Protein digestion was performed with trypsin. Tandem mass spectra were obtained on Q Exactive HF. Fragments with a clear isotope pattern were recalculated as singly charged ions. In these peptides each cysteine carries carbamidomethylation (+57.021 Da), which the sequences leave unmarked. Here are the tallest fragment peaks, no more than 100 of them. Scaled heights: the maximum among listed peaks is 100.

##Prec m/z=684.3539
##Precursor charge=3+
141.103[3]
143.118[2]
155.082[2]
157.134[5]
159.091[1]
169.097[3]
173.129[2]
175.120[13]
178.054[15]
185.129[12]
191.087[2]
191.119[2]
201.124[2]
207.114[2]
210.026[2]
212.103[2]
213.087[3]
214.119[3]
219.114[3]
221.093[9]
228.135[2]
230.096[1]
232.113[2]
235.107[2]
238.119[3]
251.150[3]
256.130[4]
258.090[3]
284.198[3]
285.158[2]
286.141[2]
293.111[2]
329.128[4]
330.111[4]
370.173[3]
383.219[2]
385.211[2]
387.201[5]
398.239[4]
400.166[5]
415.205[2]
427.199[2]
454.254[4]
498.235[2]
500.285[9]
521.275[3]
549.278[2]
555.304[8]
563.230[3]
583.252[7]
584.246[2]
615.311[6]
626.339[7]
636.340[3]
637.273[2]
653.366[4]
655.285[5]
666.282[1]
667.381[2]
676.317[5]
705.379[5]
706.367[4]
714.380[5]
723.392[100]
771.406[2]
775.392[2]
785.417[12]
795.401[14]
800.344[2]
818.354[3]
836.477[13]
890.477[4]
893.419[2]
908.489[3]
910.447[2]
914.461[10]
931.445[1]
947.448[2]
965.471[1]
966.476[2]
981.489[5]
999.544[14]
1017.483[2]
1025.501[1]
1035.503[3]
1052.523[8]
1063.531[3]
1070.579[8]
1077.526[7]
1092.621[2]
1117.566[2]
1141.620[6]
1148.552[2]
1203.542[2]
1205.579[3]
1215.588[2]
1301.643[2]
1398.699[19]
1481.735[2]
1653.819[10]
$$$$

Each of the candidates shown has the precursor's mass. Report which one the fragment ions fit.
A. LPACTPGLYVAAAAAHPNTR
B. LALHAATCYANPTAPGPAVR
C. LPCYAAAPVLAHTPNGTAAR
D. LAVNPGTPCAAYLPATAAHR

D. Count of matched b and y ions: 2 for A, 3 for B, 2 for C and 21 for D.

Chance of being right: 99%
Assigned peaks: 141.103 int(PA-CO); 155.082 int(PG); 157.134 a_2; 169.097 int(PA); 175.120 y_1; 185.129 b_2; 207.114 int(AY-CO); 212.103 int(NP); 214.119 int(VN); 230.096 int(PC-CO); 235.107 int(AY); 238.119 int(PGT-H2O); 256.130 int(PGT); 258.090 int(PC); 284.198 b_3; 285.158 int(AVN); 329.128 int(PCA); 370.173 int(NPGT); 383.219 y_3; 398.239 b_4; 400.166 int(PCAA); 454.254 y_4; 549.278 int(PATAAH); 555.304 y_5; 563.230 int(PCAAY); 626.339 y_6; 636.340 b_7-NH3; 653.366 b_7; 676.317 int(PCAAYL); 705.379 y_7-H2O; 706.367 y_7-NH3; 723.392 y_7; 836.477 y_8; 893.419 b_9-NH3; 910.447 b_9; 981.489 b_10; 999.544 y_9; 1035.503 b_11-NH3; 1052.523 b_11; 1070.579 y_10; 1141.620 y_11; 1215.588 b_12; 1301.643 y_12; 1398.699 y_13; 1481.735 y_14-H2O; 1653.819 y_16